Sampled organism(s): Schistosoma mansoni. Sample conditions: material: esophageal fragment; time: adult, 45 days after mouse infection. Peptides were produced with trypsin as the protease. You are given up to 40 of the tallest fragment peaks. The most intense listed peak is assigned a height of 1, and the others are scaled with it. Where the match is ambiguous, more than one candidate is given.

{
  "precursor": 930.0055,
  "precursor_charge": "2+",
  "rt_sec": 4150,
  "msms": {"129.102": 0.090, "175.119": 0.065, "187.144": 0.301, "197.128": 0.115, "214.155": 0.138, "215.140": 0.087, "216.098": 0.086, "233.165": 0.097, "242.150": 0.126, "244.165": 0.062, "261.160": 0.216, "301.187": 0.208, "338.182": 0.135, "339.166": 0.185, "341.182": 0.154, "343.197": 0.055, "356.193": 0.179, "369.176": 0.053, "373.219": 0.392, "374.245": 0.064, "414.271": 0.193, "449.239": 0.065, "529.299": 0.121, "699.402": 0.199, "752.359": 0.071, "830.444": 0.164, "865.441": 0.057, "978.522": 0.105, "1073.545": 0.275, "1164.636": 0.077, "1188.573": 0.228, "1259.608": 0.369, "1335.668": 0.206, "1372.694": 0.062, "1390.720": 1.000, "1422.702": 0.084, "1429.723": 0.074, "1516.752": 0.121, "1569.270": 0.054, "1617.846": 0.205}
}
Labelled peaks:
m/z 175.12: y(1)
m/z 187.14: int. LT-CO
m/z 197.13: int. LT-H2O
m/z 214.16: a(2)
m/z 215.14: int. LT
m/z 242.15: b(2)
m/z 338.18: b(3)-H2O
m/z 339.17: b(3)-NH3
m/z 356.19: b(3)
m/z 373.22: y(3)
m/z 752.36: y(6)
m/z 865.44: y(7)
m/z 978.52: y(8)
m/z 1164.64: y(10)
m/z 1390.72: y(12)
m/z 1617.85: y(14)
Peptide: QINLPESVLLTYDPTR - 90%
Modifications: none
Elemental formula: C83H135N21O27
Theoretical neutral mass: 1857.9836 Da
Error: +6.9 ppm
Matched intensity: 50%
Bonds covered: 9 of 15
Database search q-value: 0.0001
Protein: Eukaryotic translation initiation factor 3 subunit H (A0A3Q0KV84)
Residues: 119-134